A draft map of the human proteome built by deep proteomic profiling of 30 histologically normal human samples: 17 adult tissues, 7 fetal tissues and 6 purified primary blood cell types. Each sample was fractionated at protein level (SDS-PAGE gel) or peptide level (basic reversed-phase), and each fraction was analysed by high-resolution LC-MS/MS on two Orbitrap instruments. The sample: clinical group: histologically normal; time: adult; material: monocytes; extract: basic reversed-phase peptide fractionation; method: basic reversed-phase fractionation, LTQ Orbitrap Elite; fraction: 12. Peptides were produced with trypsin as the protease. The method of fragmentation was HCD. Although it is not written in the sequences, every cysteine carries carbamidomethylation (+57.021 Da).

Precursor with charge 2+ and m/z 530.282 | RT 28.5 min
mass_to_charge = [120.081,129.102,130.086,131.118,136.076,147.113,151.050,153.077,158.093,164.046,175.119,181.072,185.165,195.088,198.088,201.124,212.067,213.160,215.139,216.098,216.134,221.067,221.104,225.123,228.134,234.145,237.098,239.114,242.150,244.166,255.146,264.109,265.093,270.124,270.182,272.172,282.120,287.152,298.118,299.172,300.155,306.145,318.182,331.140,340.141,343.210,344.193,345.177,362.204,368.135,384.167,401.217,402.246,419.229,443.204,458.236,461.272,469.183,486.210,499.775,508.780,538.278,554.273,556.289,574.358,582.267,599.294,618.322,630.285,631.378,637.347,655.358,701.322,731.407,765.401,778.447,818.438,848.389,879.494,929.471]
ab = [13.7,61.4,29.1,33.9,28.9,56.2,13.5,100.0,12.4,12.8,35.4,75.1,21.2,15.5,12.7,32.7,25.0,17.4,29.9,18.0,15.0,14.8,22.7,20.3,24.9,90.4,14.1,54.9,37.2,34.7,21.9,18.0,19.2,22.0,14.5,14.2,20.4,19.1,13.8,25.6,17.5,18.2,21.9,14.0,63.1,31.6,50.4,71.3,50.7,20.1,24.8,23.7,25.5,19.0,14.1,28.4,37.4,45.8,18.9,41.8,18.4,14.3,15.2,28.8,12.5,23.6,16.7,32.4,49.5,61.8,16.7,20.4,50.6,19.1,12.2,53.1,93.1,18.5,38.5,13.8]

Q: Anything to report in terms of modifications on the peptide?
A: Yes, specifically carbamylation on the N-terminus.

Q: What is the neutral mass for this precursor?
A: 1058.549 Da. Working: subtract the proton mass 1.00728 from the m/z, then multiply by 2.

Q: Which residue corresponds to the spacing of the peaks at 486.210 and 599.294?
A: The observed gap, 113.084, agrees with the residue mass of leucine or isoleucine (L/I), 113.084.

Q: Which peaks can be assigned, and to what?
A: 147.113 y1 | 234.145 y2 | 362.204 y3 | 461.272 y4 | 574.358 y5 | 631.378 y6 | 778.447 y7 | 879.494 y8 | 181.072 b1 | 282.120 b2 | 486.210 b4 | 599.294 b5 | 129.102 y1-H2O | 130.086 y1-NH3 | 216.134 y2-H2O | 344.193 y3-H2O | 345.177 y3-NH3 | 264.109 b2-H2O | 153.077 a1 | 270.182 internal-GLV | 306.145 internal-TFG | 318.182 internal-FGL | 419.229 internal-TFGL | 120.081 imm. F

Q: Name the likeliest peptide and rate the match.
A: [Carbamyl]-HTFGLVQSK
Conf.: 99%